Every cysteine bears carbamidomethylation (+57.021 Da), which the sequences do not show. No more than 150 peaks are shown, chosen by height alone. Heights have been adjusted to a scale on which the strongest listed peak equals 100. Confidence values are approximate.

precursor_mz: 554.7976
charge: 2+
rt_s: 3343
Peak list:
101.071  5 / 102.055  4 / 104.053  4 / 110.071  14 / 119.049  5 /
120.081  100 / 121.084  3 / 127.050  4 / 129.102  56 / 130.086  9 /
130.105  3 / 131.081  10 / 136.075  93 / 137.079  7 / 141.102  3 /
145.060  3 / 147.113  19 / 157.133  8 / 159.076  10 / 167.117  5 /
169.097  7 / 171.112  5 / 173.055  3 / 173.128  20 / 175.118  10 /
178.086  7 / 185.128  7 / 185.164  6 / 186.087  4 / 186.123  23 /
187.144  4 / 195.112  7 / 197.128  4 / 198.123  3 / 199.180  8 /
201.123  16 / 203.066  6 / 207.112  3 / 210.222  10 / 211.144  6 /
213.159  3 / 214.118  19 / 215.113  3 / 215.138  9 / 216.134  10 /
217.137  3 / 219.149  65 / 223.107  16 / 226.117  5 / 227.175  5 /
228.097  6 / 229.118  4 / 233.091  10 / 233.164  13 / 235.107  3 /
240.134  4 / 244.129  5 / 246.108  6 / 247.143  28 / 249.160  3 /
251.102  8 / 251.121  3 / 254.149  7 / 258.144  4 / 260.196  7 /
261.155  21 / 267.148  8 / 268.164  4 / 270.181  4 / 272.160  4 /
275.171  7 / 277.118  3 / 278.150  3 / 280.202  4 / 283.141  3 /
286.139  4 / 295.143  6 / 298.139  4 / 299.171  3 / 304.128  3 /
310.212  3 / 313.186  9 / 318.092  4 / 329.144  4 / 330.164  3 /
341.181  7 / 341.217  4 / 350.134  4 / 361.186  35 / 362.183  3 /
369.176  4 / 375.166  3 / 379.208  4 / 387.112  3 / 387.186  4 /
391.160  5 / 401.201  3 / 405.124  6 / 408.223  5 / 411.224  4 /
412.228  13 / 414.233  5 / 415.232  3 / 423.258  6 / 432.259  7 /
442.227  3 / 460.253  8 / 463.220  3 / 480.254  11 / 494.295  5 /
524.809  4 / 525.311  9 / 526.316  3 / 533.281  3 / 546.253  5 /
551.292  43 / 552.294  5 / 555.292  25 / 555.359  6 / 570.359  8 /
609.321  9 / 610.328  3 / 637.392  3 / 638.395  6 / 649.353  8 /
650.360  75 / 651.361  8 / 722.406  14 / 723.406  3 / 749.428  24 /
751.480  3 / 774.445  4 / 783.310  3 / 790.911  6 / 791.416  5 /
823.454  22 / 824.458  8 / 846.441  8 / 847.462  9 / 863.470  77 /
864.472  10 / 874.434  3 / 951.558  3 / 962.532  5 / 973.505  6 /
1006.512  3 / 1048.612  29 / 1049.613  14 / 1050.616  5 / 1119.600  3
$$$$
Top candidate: GDITLDAYLK (confidence 0.99)
PTMs: none | Backbone bonds with an ion: 8 of 9 | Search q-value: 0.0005
Fragment annotation:
147.113 y1
260.196 y2
423.258 y3
494.295 y4
609.321 y5
722.406 y6
823.454 y7
412.228 y7(2+)
173.055 b2
286.139 b3
387.186 b4
129.102 y1-H2O
130.086 y1-NH3
460.253 y8-NH3(2+)
369.176 b4-H2O
145.060 a2
258.144 a3
136.075 imm. Y
130.105 y1-H2O iso1
137.079 imm. Y iso1
610.328 y5 iso1
723.406 y6 iso1
824.458 y7 iso1

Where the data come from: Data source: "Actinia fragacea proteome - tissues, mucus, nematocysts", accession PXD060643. Organism: Actinia fragacea. Peptides were generated by digestion with trypsin. Instrument for these spectra: Q Exactive HF.